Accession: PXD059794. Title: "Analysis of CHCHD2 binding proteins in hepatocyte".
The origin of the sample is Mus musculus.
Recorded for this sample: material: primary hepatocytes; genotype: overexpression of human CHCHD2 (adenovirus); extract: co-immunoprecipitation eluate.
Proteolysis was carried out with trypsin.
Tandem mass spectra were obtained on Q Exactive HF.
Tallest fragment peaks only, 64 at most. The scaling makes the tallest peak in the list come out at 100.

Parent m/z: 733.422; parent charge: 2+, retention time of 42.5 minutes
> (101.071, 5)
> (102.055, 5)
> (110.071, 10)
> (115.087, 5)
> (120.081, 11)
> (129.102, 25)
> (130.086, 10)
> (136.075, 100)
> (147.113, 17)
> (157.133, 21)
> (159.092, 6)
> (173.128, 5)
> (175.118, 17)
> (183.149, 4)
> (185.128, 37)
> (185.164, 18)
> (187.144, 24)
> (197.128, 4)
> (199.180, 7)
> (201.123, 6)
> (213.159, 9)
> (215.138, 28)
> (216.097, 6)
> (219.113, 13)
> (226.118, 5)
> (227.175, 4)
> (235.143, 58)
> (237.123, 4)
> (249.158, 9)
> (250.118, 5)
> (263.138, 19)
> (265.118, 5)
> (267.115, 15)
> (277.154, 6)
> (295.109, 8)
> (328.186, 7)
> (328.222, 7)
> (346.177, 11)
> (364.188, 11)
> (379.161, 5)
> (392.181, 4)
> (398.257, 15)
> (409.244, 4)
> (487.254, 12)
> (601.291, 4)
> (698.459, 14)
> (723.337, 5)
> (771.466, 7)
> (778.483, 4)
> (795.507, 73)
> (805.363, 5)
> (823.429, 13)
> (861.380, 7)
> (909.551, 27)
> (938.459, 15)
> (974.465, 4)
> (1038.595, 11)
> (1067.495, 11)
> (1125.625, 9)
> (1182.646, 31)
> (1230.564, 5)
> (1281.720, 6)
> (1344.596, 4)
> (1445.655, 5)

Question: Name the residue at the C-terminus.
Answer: Arginine (R).

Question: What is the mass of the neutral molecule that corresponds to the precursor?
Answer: Take the m/z, subtract 1.00728, multiply what remains by 2, and you get 1464.829 Da.

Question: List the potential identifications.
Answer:
- ALVGSENPPLTVIR - 99%

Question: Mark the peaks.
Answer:
m/z 175.118: y1
m/z 698.459: y6
m/z 795.507: y7
m/z 398.257: y7^2
m/z 909.551: y8
m/z 1038.595: y9
m/z 1125.625: y10
m/z 1182.646: y11
m/z 1281.720: y12
m/z 185.128: b2
m/z 778.483: y7-17
m/z 157.133: a2
m/z 409.244: int(PPLT)
m/z 102.055: Imm-E

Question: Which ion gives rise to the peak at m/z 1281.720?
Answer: Ion y12 is the peak at m/z 1281.720: the last 12 residues (VGSENPPLTVIR), charge 1+.

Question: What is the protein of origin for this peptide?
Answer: Ras GTPase-activating-like protein IQGAP2 (Iqgap2, Q3UQ44), residues 772 to 785.

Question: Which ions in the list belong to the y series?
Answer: y1, y6, y7, y8, y9, y10, y11 and y12.

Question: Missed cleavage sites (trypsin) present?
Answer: It has none.